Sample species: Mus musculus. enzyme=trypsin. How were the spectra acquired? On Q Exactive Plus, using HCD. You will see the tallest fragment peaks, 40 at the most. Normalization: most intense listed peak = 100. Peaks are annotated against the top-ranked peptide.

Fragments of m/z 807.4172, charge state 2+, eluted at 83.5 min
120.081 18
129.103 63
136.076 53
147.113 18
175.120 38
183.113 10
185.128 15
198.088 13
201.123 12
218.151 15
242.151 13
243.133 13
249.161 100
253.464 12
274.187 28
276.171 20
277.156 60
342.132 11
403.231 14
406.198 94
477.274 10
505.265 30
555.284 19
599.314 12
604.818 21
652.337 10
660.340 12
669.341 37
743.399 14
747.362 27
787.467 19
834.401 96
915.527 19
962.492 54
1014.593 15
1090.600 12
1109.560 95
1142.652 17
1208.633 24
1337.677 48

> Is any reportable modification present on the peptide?
The answer is no.

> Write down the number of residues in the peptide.
Residues: 13.

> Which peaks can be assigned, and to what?
175.120 (y1 +R); 274.187 (y2 +V); 403.231 (y3 +E); 660.340 (y5 +QE); 747.362 (y6 +S); 834.401 (y7 +S); 962.492 (y8 +K); 1109.560 (y9 +F); 555.284 (y9^2); 1208.633 (y10 +V); 604.818 (y10^2); 1337.677 (y11 +E); 669.341 (y11^2); 277.156 (b2 +YI); 406.198 (b3 +E); 505.265 (b4 +V); 652.337 (b5 +F); 249.161 (a2); 477.274 (a4); 243.133 (internal IE); 276.171 (internal FK); 120.081 (immonium F); 136.076 (immonium Y)

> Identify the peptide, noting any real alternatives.
YIEVFKSSQEEVR
Chance of being right: 0.99

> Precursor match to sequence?
The calculated m/z comes out at 807.4121, for an error of +6.3 ppm.

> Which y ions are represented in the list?
y1, y2, y3, y5, y6, y7, y8, y9, y10 and y11.

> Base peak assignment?
It is a2 at m/z 249.161: the first 2 residues (YI), charge 1+, minus CO.

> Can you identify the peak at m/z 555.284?
Identity of m/z 555.284: y9^2 - the last 9 residues (FKSSQEEVR), charge 2+.